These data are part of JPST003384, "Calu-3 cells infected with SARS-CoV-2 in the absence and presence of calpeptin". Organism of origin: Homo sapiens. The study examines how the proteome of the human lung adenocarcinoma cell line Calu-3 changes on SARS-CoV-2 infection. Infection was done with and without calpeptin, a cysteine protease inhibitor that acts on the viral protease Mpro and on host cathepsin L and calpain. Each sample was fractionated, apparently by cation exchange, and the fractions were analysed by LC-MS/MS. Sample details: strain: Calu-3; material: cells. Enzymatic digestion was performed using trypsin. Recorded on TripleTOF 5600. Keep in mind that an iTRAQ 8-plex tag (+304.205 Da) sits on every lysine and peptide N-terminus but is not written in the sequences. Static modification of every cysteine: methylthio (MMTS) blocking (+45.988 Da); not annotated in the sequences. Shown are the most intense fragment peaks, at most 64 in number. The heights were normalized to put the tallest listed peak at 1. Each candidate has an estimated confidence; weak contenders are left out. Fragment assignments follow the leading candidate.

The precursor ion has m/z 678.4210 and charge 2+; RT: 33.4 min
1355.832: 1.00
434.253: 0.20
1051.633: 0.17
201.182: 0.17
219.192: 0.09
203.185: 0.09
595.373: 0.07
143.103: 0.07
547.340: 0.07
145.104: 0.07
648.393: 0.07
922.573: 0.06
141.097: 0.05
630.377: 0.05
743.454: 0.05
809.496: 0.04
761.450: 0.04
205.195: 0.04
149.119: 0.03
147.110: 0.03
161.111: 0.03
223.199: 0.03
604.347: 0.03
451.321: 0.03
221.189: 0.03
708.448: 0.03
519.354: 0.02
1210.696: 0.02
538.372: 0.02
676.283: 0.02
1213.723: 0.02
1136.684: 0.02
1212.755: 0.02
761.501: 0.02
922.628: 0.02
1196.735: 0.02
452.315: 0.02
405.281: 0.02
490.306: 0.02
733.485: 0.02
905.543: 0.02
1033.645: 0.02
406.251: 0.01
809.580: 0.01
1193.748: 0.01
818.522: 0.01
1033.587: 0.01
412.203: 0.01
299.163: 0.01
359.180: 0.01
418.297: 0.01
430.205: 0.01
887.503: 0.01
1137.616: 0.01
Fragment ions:
1355.832 → p
434.253 → b1
595.373 → y3
547.340 → b2
648.393 → b3
922.573 → y6
630.377 → b3-H2O
743.454 → b4-H2O
809.496 → y5
451.321 → y1
708.448 → y4
519.354 → a2
905.543 → y6-NH3
887.503 → b6-H2O
Best hit: ELTIGSK
Confidence: toss-up, 60%
Also possible: ELTLGSK (long shot, 35%)
These differ only by I and L, which have the same mass.
Observed mass: 1354.827 Da